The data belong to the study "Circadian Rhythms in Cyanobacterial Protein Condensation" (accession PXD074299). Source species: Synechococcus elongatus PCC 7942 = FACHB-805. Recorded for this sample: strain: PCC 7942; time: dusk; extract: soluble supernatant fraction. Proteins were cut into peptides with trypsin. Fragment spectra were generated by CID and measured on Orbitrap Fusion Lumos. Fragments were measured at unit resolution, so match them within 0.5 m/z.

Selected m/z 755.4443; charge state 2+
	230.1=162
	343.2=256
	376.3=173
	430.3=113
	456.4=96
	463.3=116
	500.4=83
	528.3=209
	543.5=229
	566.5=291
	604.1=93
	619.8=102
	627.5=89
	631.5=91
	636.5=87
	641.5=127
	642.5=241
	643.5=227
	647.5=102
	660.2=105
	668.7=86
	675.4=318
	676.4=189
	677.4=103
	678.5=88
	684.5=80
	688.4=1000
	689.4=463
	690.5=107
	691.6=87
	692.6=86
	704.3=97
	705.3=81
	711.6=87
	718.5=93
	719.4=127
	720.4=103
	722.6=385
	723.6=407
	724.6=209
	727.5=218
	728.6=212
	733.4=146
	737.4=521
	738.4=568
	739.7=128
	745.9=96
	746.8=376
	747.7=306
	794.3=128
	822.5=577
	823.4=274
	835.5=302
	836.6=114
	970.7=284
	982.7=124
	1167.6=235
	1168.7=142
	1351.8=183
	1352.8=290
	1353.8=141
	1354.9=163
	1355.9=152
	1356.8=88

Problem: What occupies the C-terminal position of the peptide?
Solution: Lysine, K.

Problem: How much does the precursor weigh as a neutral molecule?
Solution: Taking the proton mass 1.00728 off the m/z and then multiplying by 2 gives 1508.874 Da.

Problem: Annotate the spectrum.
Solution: y1 +K(tmt) = 376.3; y2 +S = 463.3; y5 +PGA = 688.4; y6 +F = 835.5; y7 +F = 982.7; y9 +GQ = 1167.6; b1 +(tmt)-I = 343.2; b3 +GQ = 528.3; b4 +F = 675.4; b5 +F = 822.5; a3 = 500.4; parent-H2O(2+) = 746.8; y5 isotope = 689.4; b5 isotope = 823.4; y6 isotope = 836.6; y9 isotope = 1168.7

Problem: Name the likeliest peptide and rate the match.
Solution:
1. (tmt)-IGQFFPGASK(tmt) [0.99]

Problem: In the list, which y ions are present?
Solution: y1, y2, y5, y6, y7 and y9.

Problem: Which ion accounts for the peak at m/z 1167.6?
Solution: m/z 1167.6, ion y9, the last 9 residues (GQFFPGASK), charge 1+.

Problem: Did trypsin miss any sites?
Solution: None.

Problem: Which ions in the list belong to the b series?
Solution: b1, b3, b4 and b5.